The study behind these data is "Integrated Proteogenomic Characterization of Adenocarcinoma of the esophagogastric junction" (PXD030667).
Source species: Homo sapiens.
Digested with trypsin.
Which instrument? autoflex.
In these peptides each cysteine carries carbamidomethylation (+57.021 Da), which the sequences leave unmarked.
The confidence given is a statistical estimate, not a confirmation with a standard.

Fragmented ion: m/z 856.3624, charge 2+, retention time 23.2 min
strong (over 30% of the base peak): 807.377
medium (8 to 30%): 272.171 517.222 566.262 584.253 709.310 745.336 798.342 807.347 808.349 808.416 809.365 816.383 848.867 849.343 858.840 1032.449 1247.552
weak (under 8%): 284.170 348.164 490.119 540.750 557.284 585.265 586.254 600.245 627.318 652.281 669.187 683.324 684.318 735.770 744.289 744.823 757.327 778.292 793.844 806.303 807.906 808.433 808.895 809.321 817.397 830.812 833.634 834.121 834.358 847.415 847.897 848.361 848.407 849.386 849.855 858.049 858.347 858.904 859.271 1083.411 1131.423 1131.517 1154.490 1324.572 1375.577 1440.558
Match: SSENVLDEEGGRS(ph)PR, strong, 90%
Calculated mass: 1710.7210 Da
Error: -6.3 ppm
Matched intensity: 29%
Cleavages seen: 5 of 14
Protein: Microtubule-associated serine/threonine-protein kinase 3 (MAST3, O60307)
Protein's organism: Homo sapiens
Precursor neutral mass: 1710.710 Da
Residues whose order the peaks leave open: S1-V5, L6-D7, G11-S13, P14-R15
Ion assignments: 807.377 is precursor-H3PO4^2 | 272.171 is y(2) | 517.222 is b(5) | 709.310 is y(6) | 745.336 is b(7) | 1440.558 is b(13) | 652.281 is y(5)